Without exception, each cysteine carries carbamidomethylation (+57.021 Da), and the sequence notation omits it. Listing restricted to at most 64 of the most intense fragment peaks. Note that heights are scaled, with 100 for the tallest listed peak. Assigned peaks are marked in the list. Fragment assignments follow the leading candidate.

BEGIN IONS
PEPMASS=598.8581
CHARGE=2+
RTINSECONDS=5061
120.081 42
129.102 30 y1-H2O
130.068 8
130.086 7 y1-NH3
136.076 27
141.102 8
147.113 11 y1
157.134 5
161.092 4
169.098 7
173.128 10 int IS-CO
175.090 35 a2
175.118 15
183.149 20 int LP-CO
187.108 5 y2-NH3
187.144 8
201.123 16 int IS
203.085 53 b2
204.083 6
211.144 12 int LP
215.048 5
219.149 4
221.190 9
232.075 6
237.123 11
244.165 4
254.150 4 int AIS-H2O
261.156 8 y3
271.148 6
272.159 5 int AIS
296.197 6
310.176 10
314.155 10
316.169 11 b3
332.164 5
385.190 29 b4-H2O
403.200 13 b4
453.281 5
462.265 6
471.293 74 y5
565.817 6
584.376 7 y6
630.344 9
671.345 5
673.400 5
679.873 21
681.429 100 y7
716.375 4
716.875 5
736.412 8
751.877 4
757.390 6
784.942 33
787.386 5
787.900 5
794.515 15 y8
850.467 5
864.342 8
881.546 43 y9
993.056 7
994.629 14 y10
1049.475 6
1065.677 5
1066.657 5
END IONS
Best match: MAISLPLPLGGK (high, 99%)
Modifications: none
Monoisotopic mass: 1195.6999 Da
Precursor error: +1.5 ppm
Backbone bonds with an ion: 8 of 11
Source protein: Apolipoprotein Ba (apoba, A0A8C4DSJ0)
Taxon: Dicentrarchus labrax
Observed mass: 1195.702 Da
Order taken from the database: M1-A2, P8-L9

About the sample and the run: Taxon: Dicentrarchus labrax. Recorded for this sample: material: blood serum. Enzyme: trypsin. The instrument was Orbitrap Exploris 480.